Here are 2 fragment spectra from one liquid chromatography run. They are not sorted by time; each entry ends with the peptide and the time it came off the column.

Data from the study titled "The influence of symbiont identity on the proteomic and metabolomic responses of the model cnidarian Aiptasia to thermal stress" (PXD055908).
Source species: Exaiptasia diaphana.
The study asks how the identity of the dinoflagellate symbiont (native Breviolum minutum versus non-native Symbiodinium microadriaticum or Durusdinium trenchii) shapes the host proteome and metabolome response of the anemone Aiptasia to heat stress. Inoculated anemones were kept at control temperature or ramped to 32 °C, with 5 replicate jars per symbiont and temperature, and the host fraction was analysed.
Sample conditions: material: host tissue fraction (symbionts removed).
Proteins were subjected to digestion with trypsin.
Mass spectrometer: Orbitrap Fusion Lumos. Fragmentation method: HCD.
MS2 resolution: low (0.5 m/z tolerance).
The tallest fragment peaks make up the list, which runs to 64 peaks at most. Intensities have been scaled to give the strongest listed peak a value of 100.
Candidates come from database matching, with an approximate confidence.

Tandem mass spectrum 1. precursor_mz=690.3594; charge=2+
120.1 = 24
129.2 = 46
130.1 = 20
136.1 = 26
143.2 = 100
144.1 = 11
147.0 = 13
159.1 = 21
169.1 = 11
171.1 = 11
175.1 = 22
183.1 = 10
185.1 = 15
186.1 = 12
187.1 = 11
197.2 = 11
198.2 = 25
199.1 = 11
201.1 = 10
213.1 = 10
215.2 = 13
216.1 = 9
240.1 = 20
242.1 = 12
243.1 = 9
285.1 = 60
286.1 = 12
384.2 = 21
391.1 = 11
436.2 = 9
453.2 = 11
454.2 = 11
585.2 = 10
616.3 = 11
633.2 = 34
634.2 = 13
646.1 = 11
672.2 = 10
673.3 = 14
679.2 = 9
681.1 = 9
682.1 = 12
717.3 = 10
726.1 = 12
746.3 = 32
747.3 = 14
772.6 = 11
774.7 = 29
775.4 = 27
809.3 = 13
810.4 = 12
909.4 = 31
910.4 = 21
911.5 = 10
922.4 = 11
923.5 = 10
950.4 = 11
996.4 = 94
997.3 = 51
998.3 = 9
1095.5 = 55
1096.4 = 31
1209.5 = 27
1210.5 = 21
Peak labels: 136.1 [imm(Y)], 143.2 [a1], 171.1 [b1], 175.1 [y1], 285.1 [b2], 384.2 [b3], 453.2 [b4-H2O], 454.2 [b4-NH3], 633.2 [y5], 746.3 [y6], 909.4 [y7], 910.4 [y7 M+1], 996.4 [y8], 997.3 [y8 M+1], 1095.5 [y9], 1096.4 [y9 M+1], 1209.5 [y10], 1210.5 [y10 M+1]
Top candidate: (cam)-INVSYLGQC(cam)LR, high, 85%
Eluted at 63.9 min

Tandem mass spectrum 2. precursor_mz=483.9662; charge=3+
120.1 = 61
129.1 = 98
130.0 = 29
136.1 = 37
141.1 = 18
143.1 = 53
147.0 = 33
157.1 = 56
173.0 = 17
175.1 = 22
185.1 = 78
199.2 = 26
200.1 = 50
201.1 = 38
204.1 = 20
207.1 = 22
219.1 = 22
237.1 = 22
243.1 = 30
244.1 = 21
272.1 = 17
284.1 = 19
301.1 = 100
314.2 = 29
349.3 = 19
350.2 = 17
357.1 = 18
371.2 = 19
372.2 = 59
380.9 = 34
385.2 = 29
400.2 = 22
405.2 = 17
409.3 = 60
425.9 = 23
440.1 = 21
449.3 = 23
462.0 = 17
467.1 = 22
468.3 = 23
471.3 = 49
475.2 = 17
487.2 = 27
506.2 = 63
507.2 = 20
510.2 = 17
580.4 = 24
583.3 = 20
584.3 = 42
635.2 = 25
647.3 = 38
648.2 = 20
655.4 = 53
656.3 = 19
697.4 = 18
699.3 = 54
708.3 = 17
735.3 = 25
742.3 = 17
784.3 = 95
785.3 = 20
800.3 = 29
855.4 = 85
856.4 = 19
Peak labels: 129.1 [a1 or y1-H2O], 143.1 [b2^2], 147.0 [y1], 157.1 [b1], 204.1 [y2], 207.1 [b3^2], 301.1 [y6^2], 349.3 [y7^2], 425.9 [b7^2], 487.2 [y5], 510.2 [b4], 647.3 [y12^2], 697.4 [y7]
Top candidate: (cam)-VKKPENPLIGIGK, high, 90%
Eluted at 36.3 min